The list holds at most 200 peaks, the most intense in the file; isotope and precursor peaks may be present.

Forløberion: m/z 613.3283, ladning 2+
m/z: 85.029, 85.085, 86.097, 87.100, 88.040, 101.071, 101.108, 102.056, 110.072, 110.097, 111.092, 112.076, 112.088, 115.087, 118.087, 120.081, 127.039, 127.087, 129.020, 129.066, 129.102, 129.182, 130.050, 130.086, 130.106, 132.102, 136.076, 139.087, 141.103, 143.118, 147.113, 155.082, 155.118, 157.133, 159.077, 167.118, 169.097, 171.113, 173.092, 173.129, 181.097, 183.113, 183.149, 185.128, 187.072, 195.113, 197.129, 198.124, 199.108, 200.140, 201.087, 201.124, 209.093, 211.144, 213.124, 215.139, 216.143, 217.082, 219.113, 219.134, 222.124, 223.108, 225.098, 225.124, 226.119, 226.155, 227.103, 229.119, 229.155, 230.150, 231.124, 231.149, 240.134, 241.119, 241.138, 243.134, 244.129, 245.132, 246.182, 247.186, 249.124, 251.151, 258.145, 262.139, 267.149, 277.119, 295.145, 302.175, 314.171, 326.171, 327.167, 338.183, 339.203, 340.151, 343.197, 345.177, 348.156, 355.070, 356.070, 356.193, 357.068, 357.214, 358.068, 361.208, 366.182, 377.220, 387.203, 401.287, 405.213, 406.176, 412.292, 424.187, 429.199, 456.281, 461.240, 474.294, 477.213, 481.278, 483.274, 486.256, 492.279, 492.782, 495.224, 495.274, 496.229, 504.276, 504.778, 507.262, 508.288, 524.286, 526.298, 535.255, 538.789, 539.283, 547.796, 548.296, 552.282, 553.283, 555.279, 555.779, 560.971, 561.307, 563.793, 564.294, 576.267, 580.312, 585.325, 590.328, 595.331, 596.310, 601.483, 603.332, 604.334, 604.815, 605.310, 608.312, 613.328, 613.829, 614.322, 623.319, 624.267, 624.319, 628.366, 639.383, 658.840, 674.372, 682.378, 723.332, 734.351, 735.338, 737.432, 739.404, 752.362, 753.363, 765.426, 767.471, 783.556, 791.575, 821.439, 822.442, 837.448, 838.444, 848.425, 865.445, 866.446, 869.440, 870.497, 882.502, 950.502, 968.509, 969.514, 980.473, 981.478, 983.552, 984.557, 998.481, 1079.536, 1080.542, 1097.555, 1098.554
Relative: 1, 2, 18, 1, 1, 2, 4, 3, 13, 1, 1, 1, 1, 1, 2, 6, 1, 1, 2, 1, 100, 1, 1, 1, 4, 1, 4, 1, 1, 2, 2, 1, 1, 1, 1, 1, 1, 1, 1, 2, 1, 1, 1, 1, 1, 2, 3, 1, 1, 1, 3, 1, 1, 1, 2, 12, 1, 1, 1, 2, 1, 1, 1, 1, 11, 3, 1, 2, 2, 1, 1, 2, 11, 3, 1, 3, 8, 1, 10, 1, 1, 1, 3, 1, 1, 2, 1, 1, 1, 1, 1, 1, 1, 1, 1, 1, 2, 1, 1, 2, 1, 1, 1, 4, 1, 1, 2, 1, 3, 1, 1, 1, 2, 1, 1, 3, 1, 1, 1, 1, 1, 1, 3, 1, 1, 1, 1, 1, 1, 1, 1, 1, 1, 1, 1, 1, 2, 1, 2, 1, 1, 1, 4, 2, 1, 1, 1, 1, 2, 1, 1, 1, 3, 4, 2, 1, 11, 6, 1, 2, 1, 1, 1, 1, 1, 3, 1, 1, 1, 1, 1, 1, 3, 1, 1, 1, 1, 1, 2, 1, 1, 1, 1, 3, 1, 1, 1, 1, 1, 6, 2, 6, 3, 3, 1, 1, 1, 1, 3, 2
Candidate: KEFFAELDKV, almost certain, 99%
Elemental formula: C58H88N12O17 | Monoisotopic mass: 1224.6390 Da | Explained intensity: 36% | Bond coverage: 9 of 9 | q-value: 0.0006 | Protein's organism: Homo sapiens
Fragment matches: [(86.097, "immonium L/I"), (87.100, "immonium L/I 13C"), (88.040, "immonium D"), (101.108, "a1"), (102.056, "immonium E"), (118.087, "y1"), (120.081, "immonium F"), (229.155, "y2-NH3"), (230.150, "a2"), (240.134, "b2-H2O"), (241.119, "b2-NH3"), (241.138, "b2-H2O 13C"), (246.182, "y2"), (247.186, "y2 13C"), (258.145, "b2"), (302.175, "y5^2+"), (314.171, "internal AEL"), (343.197, "y3-H2O"), (348.156, "internal FAE"), (357.214, "internal LDK"), (361.208, "y3"), (366.182, "internal FFA"), (377.220, "a3"), (387.203, "b3-H2O"), (405.213, "b3"), (406.176, "internal EFF-H2O"), (424.187, "internal EFF"), (429.199, "internal AELD"), (456.281, "y4-H2O"), (461.240, "internal FAEL"), (474.294, "y4"), (486.256, "internal ELDK"), (495.224, "internal EFFA"), (496.229, "internal EFFA 13C"), (524.286, "a4"), (535.255, "b4-NH3"), (552.282, "b4"), (553.283, "b4 13C"), (585.325, "y5-H2O"), (603.332, "y5"), (604.815, "p-NH3^2+"), (613.328, "p^2+"), (613.829, "p^2+ 13C"), (623.319, "b5"), (624.319, "b5 13C"), (674.372, "y6"), (734.351, "b6-H2O"), (735.338, "b6-NH3"), (752.362, "b6"), (753.363, "b6 13C"), (821.439, "y7"), (822.442, "y7 13C"), (837.448, "a7"), (838.444, "a7 13C"), (848.425, "b7-NH3"), (865.445, "b7"), (866.446, "b7 13C"), (950.502, "y8-H2O"), (968.509, "y8"), (969.514, "y8 13C"), (980.473, "b8"), (981.478, "b8 13C"), (1079.536, "y9-H2O"), (1080.542, "y9-H2O 13C"), (1097.555, "y9"), (1098.554, "y9 13C")]

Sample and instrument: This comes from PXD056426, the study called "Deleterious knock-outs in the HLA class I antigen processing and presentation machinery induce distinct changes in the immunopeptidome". The sample originates from Homo sapiens. Enzyme: none (no digestion step). The measurements used Q Exactive HF as the mass spectrometer and HCD for fragmentation.